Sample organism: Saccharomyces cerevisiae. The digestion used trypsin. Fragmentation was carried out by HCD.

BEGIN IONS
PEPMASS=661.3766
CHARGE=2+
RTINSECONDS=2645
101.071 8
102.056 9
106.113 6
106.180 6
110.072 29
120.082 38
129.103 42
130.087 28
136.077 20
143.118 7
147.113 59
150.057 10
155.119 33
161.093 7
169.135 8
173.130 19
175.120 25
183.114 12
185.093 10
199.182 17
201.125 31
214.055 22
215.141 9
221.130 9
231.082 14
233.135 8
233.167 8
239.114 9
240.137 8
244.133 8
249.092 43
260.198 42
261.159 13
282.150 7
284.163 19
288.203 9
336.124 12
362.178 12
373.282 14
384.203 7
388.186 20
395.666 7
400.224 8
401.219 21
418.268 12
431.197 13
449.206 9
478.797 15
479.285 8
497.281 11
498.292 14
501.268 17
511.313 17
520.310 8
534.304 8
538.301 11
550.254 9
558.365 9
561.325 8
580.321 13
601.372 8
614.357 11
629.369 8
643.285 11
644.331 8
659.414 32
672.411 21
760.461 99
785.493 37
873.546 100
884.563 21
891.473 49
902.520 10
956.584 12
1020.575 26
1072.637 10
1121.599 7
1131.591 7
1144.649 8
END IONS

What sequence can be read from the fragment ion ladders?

The precursor, m/z 661.3766 with charge state 2+, has neutral mass 1320.739 Da.

The y-ion series, read from the C-terminus, with a start of 19.018 (water plus a proton):
y1 147.113: +128.095 = K
y2 260.198: +113.085 = L/I
y3 373.282: +113.084 = L/I
y5 558.365: +185.083 = possibly A + N, or G + Q
y6 659.414: +101.049 = T
y7 760.461: +101.047 = T
y8 873.546: +113.085 = L/I
y9 1020.575: +147.029 = M(+15.99)
Subtracting the last y ion from MH+: 301.17 = a gap, not read here

b series, reading in from the N-terminus, initial value a proton (1.007):
b2 201.125: +200.118 = possibly L/I + S, or T + V
b4 449.206: +248.081 = possibly M(+15.99) + T

b 201.125 plus y 1020.575 differs from the neutral mass plus two protons by 101.05 = T

These steps get as far as [200.118 Da]TM(+15.99)LTT[185.083 Da]LLK, leaving the gaps open. Each L may be isoleucine.

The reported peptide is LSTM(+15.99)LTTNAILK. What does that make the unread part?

- LS: calculated 200.116, observed 200.118
- NA: calculated 185.080, observed 185.083
Total: 1320.732 Da calculated, 1320.739 Da from the precursor.

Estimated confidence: very high, 99%
Peaks accounted for:
129.103  y1-H2O
130.087  y1-NH3
147.113  y1
173.130  a2
183.114  b2-H2O
201.125  b2
260.198  y2
284.163  b3-H2O
336.124  int. STM(+15.99)
362.178  int. TM(+15.99)L
373.282  y3
388.186  int. TTNA
400.224  int. TNAI
431.197  b4-H2O
449.206  b4
498.292  b5-CH4SO
558.365  y5
561.325  y10++
659.414  y6
760.461  y7
873.546  y8
956.584  y9-CH4SO
1020.575  y9